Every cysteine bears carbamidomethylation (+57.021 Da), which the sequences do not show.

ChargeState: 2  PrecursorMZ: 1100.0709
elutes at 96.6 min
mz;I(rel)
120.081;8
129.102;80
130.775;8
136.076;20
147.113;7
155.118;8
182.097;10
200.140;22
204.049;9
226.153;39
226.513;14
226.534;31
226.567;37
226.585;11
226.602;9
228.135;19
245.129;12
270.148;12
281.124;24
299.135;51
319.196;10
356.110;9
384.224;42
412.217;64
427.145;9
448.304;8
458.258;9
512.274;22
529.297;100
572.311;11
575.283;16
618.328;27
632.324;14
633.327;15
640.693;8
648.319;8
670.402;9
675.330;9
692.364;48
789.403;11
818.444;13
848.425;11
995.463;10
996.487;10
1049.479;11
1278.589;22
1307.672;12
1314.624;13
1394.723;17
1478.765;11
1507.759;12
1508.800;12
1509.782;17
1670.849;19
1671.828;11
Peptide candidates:
* SIKENFVGLENYLYPSNLV	weak
* SIKENFVGLENYIYPSNLV	weak
I/L variants: identical fragment masses.
Observed mass: 2198.127 Da
Assignments for the leading candidate:
120.08,Imm-F
136.08,Imm-Y
281.12,int(PSN-18)
299.14,int(PSN)
458.26,b4
512.27,y5-17
529.30,y5
572.31,b5
675.33,y6-17
692.36,y6
818.44,b7
1307.67,y11-17
1507.76,b13
1670.85,b14

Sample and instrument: The material is from Fomitopsis pinicola. The digesting enzyme was trypsin. Spectrometer: Orbitrap Exploris 480.